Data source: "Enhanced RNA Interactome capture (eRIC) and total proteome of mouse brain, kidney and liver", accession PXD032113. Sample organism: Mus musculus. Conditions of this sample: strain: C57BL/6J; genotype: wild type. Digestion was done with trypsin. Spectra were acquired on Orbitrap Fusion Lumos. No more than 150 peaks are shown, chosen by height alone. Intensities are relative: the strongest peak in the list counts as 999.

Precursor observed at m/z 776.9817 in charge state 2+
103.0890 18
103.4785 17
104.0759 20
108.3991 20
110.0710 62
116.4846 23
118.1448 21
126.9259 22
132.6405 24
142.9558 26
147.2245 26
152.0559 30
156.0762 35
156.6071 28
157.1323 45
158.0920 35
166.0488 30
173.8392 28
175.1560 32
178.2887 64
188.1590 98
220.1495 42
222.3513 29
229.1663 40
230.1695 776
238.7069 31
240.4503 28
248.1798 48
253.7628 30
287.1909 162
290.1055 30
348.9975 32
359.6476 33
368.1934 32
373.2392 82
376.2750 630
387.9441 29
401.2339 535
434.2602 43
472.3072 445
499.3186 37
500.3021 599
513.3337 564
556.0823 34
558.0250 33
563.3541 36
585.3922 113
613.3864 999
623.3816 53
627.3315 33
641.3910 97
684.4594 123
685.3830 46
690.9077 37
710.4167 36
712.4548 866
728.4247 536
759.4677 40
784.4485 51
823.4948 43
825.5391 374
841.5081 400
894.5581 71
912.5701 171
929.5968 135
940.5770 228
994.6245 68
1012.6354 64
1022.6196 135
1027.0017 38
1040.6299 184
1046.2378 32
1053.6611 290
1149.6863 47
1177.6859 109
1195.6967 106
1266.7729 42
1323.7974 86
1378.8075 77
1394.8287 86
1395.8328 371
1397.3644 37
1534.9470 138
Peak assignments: y1 +K[TMT6plex] 376.2750; y2 +H 513.3337; y3 +Q 641.3910; y4 +S 728.4247; y5 +L 841.5081; y6 +V 940.5770; y7 +L 1053.6611; y9 +NV 1266.7729; b1 +[TMT6plex]-G 287.1909; b2 +N 401.2339; b3 +V 500.3021; b4 +L 613.3864; b5 +V 712.4548; b6 +L 825.5391; b7 +S 912.5701; b8 +Q 1040.6299; b9 +H 1177.6859; y3-H2O 623.3816; y4-H2O 710.4167; y5-H2O 823.4948; b7-H2O 894.5581; b8-H2O 1022.6196; a2 373.2392; a3 472.3072; a4 585.3922; a5 684.4594; a8 1012.6354; a9 1149.6863; imm(H) 110.0710; tag ion 230.1695
Putative IDs:
  [TMT6plex]-GNVLVLSQHK[TMT6plex] (prob. 0.99)
Modified residues: a TMT 6/10/11-plex tag on the N-terminus and a TMT 6/10/11-plex tag on K10
Molecular formula: C64[13C]8H123N17[15N]2O18
Calculated mass: 1551.9503 Da
Explained intensity: 77%
Protein: Pumilio homolog 1 (Pum1, Q80U78)
Observed mass: 1551.949 Da
Stretches of unproven order: none